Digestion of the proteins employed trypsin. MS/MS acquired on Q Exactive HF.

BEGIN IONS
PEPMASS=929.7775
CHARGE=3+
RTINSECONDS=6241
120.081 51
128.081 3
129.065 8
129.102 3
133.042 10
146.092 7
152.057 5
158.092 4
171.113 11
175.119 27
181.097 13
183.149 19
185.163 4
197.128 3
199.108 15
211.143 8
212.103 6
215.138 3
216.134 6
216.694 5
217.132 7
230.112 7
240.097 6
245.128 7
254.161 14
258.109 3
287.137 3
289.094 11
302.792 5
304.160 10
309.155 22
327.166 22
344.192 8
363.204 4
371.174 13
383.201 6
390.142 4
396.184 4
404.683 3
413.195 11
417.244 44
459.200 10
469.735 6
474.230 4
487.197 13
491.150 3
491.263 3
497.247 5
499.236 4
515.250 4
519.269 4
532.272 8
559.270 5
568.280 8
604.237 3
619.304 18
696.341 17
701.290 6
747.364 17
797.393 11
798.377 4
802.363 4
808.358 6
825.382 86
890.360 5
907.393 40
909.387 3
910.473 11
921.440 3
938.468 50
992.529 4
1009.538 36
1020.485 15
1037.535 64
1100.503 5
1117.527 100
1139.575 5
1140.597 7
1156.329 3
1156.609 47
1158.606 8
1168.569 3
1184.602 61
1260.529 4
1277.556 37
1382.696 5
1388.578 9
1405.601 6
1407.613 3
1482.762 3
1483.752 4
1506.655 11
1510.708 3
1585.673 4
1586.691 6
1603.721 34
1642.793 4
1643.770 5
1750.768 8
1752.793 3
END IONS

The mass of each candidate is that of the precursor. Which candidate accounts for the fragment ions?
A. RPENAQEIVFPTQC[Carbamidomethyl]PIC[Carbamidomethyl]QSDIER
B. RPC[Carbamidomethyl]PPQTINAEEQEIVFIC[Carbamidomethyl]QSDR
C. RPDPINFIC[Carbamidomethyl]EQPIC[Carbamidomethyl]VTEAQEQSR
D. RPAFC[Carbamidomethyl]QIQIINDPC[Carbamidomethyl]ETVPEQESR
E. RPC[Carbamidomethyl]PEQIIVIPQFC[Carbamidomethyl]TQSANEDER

Answer: A

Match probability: 99%
Fragment annotation:
y1: 175.119
y2: 304.160
y3: 417.244
y4: 532.272
y5: 619.304
y6: 747.364
y7: 907.393
y8: 1020.485
y9: 1117.527
y9++: 559.270
y10: 1277.556
y11: 1405.601
y12: 1506.655
y13: 1603.721
y13++: 802.363
y14: 1750.768
b2: 254.161
b3: 383.201
b4: 497.247
b5: 568.280
b6: 696.341
b7: 825.382
b7++: 413.195
b8: 938.468
b8++: 469.735
b9: 1037.535
b9++: 519.269
b10: 1184.602
b12: 1382.696
y1-NH3: 158.092
y2-NH3: 287.137
y4-NH3: 515.250
y7-NH3: 890.360
y9-NH3: 1100.503
y10-NH3: 1260.529
y11-NH3: 1388.578
y13-NH3: 1586.691
b7-NH3: 808.358
b7-NH3++: 404.683
b8-NH3: 921.440
a7: 797.393
a8: 910.473
a9: 1009.538
a10: 1156.609
internal PT-CO: 171.113
internal PT-H2O: 181.097
internal PI-CO: 183.149
internal PT: 199.108
internal PI: 211.143
internal TQ-H2O: 212.103
internal FP-CO: 217.132
internal TQ: 230.112
internal QE-H2O: 240.097
internal FP: 245.128
internal QE: 258.109
internal QC[Carbamidomethyl]: 289.094
internal PTQ-H2O: 309.155
internal PTQ: 327.166
internal C[Carbamidomethyl]PI: 371.174
internal TQC[Carbamidomethyl]: 390.142
internal FPTQ: 474.230
internal PTQC[Carbamidomethyl]: 487.197
internal QC[Carbamidomethyl]PI: 499.236
internal PIC[Carbamidomethyl]QSD: 701.290
immonium F: 120.081
immonium C(cam): 133.042